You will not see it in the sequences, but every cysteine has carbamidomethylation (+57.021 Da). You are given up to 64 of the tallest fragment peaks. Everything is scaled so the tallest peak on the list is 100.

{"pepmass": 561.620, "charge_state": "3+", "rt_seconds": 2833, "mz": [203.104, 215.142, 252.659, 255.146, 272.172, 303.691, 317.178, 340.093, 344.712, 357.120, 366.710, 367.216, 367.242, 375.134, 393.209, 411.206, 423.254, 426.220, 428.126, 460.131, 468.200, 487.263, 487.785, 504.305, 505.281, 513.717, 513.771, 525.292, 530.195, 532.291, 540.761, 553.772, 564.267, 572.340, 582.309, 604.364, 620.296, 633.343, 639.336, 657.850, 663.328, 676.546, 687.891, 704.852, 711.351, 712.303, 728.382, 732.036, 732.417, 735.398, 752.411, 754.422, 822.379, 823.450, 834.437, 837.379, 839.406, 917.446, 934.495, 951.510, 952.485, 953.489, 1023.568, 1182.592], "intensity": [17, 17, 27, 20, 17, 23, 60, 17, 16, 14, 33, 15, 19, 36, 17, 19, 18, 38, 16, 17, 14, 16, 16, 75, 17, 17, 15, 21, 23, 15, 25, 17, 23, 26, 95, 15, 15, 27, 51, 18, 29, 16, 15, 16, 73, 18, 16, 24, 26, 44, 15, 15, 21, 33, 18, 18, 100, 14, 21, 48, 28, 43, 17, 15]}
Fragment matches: {"y5": 639.336, "y8": 951.510, "y6-NH3": 735.398, "y3": 426.220, "y7": 823.450, "y11++": 663.328, "y4": 525.292, "y8-NH3": 934.495, "b4": 487.263, "y6": 752.411}
What it could be:
1. ILMENMQALNVNHR, very high
Precursor neutral mass: 1681.838 Da

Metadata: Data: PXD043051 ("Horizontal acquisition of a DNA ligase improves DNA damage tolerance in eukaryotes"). Sample species: Adineta vaga. Experimental condition: material: whole animal soluble protein extract. Protease for the digest: trypsin. Recorded on timsTOF Pro.